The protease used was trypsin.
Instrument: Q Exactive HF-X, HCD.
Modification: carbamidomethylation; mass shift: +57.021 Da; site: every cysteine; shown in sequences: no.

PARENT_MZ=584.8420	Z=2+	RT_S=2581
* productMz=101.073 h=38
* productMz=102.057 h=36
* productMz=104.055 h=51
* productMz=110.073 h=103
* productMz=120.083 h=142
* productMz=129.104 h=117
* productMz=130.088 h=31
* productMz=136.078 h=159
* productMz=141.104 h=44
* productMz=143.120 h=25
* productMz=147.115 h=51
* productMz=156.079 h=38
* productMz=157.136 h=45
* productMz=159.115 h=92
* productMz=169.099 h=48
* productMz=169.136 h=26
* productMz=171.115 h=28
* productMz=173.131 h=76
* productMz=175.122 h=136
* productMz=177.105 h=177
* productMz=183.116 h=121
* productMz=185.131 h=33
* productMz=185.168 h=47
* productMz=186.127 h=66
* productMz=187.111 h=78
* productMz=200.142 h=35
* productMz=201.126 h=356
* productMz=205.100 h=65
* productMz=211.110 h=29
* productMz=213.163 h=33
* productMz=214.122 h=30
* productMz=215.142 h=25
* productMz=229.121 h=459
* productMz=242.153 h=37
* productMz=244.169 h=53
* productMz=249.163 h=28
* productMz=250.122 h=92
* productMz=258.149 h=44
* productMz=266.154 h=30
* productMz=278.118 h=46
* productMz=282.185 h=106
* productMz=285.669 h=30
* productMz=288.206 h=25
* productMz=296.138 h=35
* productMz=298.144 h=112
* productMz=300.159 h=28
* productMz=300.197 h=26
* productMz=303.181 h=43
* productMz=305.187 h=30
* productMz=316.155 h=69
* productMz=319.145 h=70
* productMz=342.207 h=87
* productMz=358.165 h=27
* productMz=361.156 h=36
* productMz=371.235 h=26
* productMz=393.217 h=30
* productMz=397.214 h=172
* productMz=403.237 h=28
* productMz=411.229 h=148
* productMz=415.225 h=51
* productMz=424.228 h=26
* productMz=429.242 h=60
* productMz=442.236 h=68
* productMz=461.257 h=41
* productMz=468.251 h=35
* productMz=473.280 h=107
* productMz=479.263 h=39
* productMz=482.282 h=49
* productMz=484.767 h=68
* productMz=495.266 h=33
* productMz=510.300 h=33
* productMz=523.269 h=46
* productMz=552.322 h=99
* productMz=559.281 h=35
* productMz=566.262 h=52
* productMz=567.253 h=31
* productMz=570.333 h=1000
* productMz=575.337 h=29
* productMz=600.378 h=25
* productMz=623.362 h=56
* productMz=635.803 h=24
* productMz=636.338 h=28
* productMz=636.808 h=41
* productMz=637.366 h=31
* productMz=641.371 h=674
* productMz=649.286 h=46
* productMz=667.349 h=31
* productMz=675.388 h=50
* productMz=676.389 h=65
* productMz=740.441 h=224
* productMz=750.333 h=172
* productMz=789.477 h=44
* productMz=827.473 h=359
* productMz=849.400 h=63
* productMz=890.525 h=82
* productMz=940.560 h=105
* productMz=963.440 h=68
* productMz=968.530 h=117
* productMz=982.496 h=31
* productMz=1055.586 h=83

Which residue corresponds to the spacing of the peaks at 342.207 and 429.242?
The spacing comes out at 87.035. That corresponds to serine (S), residue mass 87.032.

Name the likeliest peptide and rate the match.
IDLSVAPPAGTK
Posterior probability: 99%

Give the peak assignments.
- y_1, 147.12
- y_3, 305.19
- y_5, 473.28
- y_6, 570.33
- y_6^2+, 285.67
- y_7, 641.37
- y_8, 740.44
- y_9, 827.47
- y_10, 940.56
- y_11, 1055.59
- b_2, 229.12
- b_3, 342.21
- b_4, 429.24
- y_1-18, 129.10
- y_1-17, 130.09
- y_6-18, 552.32
- y_7-18, 623.36
- b_2-18, 211.11
- b_4-18, 411.23
- b_5-18, 510.30
- a_2, 201.13
- int(AP-28), 141.10
- int(VA-28), 143.12
- int(SV-28), 159.12
- int(AP), 169.10
- int(VA), 171.12
- int(SV), 187.11
- int(SVA), 258.15
- int(APP), 266.15
- int(LSV-18), 282.19
- int(DLS-18), 298.14
- int(LSV), 300.20
- int(DLS), 316.16
- int(LSVA), 371.24
- int(DLSV), 415.23
- int(PPAGT), 424.23